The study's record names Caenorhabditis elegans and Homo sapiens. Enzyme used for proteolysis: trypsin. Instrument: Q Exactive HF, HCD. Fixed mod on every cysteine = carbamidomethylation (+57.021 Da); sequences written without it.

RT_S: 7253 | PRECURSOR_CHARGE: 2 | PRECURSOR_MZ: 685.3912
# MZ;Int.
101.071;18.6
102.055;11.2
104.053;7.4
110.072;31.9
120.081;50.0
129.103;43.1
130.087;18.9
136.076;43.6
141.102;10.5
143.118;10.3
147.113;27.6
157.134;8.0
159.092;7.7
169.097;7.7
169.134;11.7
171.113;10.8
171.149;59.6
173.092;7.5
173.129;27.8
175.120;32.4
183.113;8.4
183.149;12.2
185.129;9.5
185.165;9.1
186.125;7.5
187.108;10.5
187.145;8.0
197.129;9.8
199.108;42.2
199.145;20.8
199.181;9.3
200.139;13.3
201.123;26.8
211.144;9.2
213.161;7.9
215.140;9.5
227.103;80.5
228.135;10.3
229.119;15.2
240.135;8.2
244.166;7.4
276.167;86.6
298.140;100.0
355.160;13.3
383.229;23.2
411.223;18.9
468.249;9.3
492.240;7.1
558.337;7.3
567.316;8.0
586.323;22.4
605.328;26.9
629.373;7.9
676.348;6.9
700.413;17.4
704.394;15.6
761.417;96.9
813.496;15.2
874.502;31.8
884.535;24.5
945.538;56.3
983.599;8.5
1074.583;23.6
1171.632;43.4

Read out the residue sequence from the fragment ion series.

The precursor ion at m/z 685.3912 carries charge 2+, so its neutral mass is 1368.768 Da.

For the y series, read from the C-terminus and start from water plus a proton (19.018):
y1 175.120: +156.102 = R
y2 276.167: +101.047 = T
y4 492.240: +216.073 = a gap (could be D + T, or E + S, in either order)
y5 605.328: +113.088 = L/I
y6 704.394: +99.066 = V
y7 761.417: +57.023 = G
y8 874.502: +113.085 = L/I
y9 945.538: +71.036 = A
y10 1074.583: +129.045 = E
y11 1171.632: +97.049 = P
Step from the last y ion to MH+: 198.14 = maybe V + V

Partial sequence: <198.14>PEALGVL<216.073>TR. L stands for leucine or isoleucine, which have the same mass.

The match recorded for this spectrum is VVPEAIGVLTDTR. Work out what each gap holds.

VV weighs 198.137, for the gap of 198.14.
TD weighs 216.075, for the gap of 216.073.
Calculated mass 1368.761 Da; observed 1368.768 Da.

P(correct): 0.99
Matched peaks:
102.055,imm E
171.149,a2
175.120,y1
199.145,b2
276.167,y2
298.140,int PEA
411.223,int PEAI
468.249,int PEAIG
492.240,y4
567.316,int PEAIGV
586.323,y11^2
605.328,y5
704.394,y6
761.417,y7
874.502,y8
945.538,y9
1074.583,y10
1171.632,y11